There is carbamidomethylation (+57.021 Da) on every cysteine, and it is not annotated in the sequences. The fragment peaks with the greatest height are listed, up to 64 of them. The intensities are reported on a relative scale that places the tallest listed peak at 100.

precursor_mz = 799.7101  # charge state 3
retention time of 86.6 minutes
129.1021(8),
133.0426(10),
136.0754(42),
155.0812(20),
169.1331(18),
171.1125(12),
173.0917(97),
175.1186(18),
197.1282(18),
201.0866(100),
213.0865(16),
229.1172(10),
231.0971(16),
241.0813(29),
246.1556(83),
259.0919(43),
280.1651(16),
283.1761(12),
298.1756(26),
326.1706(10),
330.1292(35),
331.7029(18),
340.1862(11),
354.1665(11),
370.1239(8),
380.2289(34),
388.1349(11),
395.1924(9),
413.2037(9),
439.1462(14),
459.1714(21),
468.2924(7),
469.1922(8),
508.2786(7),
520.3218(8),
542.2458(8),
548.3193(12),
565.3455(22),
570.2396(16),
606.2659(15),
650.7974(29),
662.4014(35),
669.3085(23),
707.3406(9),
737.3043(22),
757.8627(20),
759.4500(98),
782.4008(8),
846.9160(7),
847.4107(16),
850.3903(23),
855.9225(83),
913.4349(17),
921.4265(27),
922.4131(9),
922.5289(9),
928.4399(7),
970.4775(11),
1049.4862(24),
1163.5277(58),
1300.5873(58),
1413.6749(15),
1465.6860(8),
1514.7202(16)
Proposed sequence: AEEELDPVTLHNQALMNMDAR
Confidence: 99%
Next best: none close
Chemical formula: C99H161N29O36S2
Calculated mass: 2396.1100 Da
Error: -0.7 ppm
Matched intensity: 68%
Cleavages seen: 16 of 20
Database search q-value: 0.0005
Order taken from the database: A1-E2, P7-V8, N17-D19
Peak labels:
129.1021(8) (none),
133.0426(10) (none),
136.0754(42) (none),
155.0812(20) (none),
169.1331(18) (internal PV-CO),
171.1125(12) (none),
173.0917(97) (a2+),
175.1186(18) (y1+),
197.1282(18) (internal PV),
201.0866(100) (b2+),
213.0865(16) (internal DP),
229.1172(10) (internal LD),
231.0971(16) (internal EE-CO),
241.0813(29) (internal EE-H2O),
246.1556(83) (y2+),
259.0919(43) (internal EE),
280.1651(16) (internal PVT-H2O),
283.1761(12) (none),
298.1756(26) (internal PVT),
326.1706(10) (internal LDP),
330.1292(35) (b3+),
331.7029(18) (none),
340.1862(11) (none),
354.1665(11) (none),
370.1239(8) (internal EEE-H2O),
380.2289(34) (none),
388.1349(11) (internal EEE),
395.1924(9) (none),
413.2037(9) (internal DPVT),
439.1462(14) (none),
459.1714(21) (b4+),
468.2924(7) (none),
469.1922(8) (none),
508.2786(7) (none),
520.3218(8) (none),
542.2458(8) (none),
548.3193(12) (internal PVTLH),
565.3455(22) (none),
570.2396(16) (none),
606.2659(15) (y5+),
650.7974(29) (y11++),
662.4014(35) (none),
669.3085(23) (none),
707.3406(9) (y12++),
737.3043(22) (y6+),
757.8627(20) (y13++),
759.4500(98) (none),
782.4008(8) (none),
846.9160(7) (y15-H2O++),
847.4107(16) (y15-NH3++),
850.3903(23) (y7+),
855.9225(83) (y15++),
913.4349(17) (y16++),
921.4265(27) (y8+),
922.4131(9) (none),
922.5289(9) (none),
928.4399(7) (none),
970.4775(11) (none),
1049.4862(24) (y9+),
1163.5277(58) (y10+),
1300.5873(58) (y11+),
1413.6749(15) (y12+),
1465.6860(8) (none),
1514.7202(16) (y13+)

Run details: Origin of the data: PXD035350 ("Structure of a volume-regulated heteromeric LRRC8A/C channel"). The study covers Homo sapiens and Mus musculus. The peptides result from digestion with trypsin. The data come from Orbitrap Exploris 480.